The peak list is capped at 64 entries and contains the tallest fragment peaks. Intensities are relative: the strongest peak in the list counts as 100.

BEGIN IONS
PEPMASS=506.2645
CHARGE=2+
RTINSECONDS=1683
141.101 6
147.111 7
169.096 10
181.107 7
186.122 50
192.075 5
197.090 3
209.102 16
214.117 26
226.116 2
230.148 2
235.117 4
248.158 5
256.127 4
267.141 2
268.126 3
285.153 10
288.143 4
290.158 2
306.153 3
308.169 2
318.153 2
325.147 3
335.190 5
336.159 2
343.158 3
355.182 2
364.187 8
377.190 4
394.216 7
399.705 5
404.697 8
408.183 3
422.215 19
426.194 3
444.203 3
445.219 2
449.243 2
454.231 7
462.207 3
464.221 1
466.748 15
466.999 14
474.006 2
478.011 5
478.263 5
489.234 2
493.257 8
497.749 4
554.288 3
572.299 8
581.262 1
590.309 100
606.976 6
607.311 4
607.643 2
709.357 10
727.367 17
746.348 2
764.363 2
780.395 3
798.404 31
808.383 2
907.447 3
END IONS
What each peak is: {"147.11": "y1", "335.19": "y3", "493.26": "y5", "209.10": "b2", "306.15": "b3", "377.19": "b4", "288.14": "b3-H2O", "181.11": "a2", "497.75": "precursor-NH3(2+)", "214.12": "internal AAA", "285.15": "internal AAAA"}
Proposed sequence: AHPAAAASTSK, tentative, 55%; alternatively AHPAAAASSTK, doubtful, 20%; alternatively something unlisted, doubtful, 25%
Precursor neutral mass: 1010.514 Da

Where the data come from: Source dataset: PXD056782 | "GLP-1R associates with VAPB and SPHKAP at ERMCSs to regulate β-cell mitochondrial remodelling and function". Sample: Rattus norvegicus. Sample conditions: material: beta cell line (insulinoma cells); extract: anti-FLAG co-immunoprecipitate, on-bead tryptic digest. Proteins were digested with trypsin. Fragmentation was carried out by HCD, with Q Exactive as the instrument.